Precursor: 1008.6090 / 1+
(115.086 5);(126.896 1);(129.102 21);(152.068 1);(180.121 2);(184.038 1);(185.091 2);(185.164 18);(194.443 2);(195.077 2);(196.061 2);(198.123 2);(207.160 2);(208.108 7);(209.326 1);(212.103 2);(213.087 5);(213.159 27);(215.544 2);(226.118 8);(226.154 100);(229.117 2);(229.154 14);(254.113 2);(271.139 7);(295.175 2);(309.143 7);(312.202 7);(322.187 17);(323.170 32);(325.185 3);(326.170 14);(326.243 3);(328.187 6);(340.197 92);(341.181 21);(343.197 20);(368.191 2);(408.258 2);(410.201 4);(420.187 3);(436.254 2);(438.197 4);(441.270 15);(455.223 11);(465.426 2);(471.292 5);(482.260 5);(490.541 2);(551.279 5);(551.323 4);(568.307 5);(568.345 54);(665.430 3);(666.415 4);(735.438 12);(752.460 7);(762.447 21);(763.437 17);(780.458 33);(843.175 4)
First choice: IVIDPKNPL, probability 99%
Chemical formula: C47H81N11O13; Mass error: +0.2 ppm; Explained intensity: 56%; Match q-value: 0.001; From protein: Cell division cycle protein 27 homolog (CDC27, P30260); Measured neutral mass: 1007.602 Da; Residues whose order the peaks leave open: I1-V2, P8-L9
Assignments: 340.197 internal-PKN, 568.345 y(5), 780.458 b(7), 213.159 b(2), 762.447 b(7)-H2O, 341.181 internal-DPK, 343.197 y(3), 185.164 a(2), 763.437 b(7)-NH3, 441.270 b(4), 229.154 y(2), 326.170 internal-IDP, 455.223 internal-DPKN, 752.460 a(7), 328.187 internal-VID, 471.292 y(4), 666.415 b(6), 551.323 y(5)-NH3, 325.185 y(3)-H2O, 326.243 b(3)

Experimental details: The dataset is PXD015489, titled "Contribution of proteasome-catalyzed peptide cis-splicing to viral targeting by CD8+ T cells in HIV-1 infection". The sample was obtained from Homo sapiens. Protease: none. The instrument in this experiment was Orbitrap Fusion Lumos.